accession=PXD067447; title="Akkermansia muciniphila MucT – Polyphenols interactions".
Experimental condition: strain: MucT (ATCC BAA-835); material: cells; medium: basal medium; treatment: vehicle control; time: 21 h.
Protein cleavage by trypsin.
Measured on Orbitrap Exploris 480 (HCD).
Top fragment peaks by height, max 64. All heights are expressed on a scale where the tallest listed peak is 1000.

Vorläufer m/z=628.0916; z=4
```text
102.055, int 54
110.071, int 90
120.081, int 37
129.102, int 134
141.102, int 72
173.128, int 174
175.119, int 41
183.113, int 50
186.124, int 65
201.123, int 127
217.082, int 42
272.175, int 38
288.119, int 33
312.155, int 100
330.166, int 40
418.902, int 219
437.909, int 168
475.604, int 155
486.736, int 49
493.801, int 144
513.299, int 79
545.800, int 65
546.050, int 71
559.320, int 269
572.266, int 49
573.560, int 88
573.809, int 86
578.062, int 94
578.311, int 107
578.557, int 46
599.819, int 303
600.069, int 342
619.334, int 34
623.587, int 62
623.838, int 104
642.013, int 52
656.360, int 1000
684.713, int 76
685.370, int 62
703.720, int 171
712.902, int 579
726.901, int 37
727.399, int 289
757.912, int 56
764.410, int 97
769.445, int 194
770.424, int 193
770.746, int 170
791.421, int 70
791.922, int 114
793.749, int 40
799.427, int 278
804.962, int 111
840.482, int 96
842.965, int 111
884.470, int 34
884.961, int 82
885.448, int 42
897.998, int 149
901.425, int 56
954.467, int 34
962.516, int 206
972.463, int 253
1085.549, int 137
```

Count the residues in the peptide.
24 residues long.

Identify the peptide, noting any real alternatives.
  LSEAGKEDAALLGHMMLAVGRIAR (99%)

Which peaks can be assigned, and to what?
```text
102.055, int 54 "imm(E)"
110.071, int 90 "imm(H)"
120.081, int 37 "unknown"
129.102, int 134 "unknown"
141.102, int 72 "unknown"
173.128, int 174 "a2"
175.119, int 41 "y1"
183.113, int 50 "b2-H2O"
186.124, int 65 "internal-GK"
201.123, int 127 "b2"
217.082, int 42 "internal-SE"
272.175, int 38 "unknown"
288.119, int 33 "internal-SEA"
312.155, int 100 "b3-H2O"
330.166, int 40 "b3"
418.902, int 219 "y11 3+"
437.909, int 168 "y12 3+"
475.604, int 155 "y13 3+"
486.736, int 49 "b10 2+"
493.801, int 144 "y9 2+"
513.299, int 79 "y14 3+"
545.800, int 65 "y21 4+"
546.050, int 71 "y21 4+ isotope"
559.320, int 269 "y10 2+"
572.266, int 49 "unknown"
573.560, int 88 "unknown"
573.809, int 86 "unknown"
578.062, int 94 "y22 4+"
578.311, int 107 "y22 4+ isotope"
578.557, int 46 "y22 4+ 2nd isotope"
599.819, int 303 "b12 2+"
600.069, int 342 "unknown"
619.334, int 34 "unknown"
623.587, int 62 "prec-H2O 4+"
623.838, int 104 "prec-NH3 4+"
642.013, int 52 "y18 3+"
656.360, int 1000 "y12 2+"
684.713, int 76 "y19 3+"
685.370, int 62 "unknown"
703.720, int 171 "y20 3+"
712.902, int 579 "y13 2+"
726.901, int 37 "unknown"
727.399, int 289 "y21 3+"
757.912, int 56 "unknown"
764.410, int 97 "unknown"
769.445, int 194 "y14 2+"
770.424, int 193 "unknown"
770.746, int 170 "unknown"
791.421, int 70 "unknown"
791.922, int 114 "unknown"
793.749, int 40 "unknown"
799.427, int 278 "y23 3+"
804.962, int 111 "y15 2+"
840.482, int 96 "y16 2+"
842.965, int 111 "unknown"
884.470, int 34 "unknown"
884.961, int 82 "unknown"
885.448, int 42 "unknown"
897.998, int 149 "y17 2+"
901.425, int 56 "b9"
954.467, int 34 "unknown"
962.516, int 206 "y18 2+"
972.463, int 253 "b10"
1085.549, int 137 "b11"
```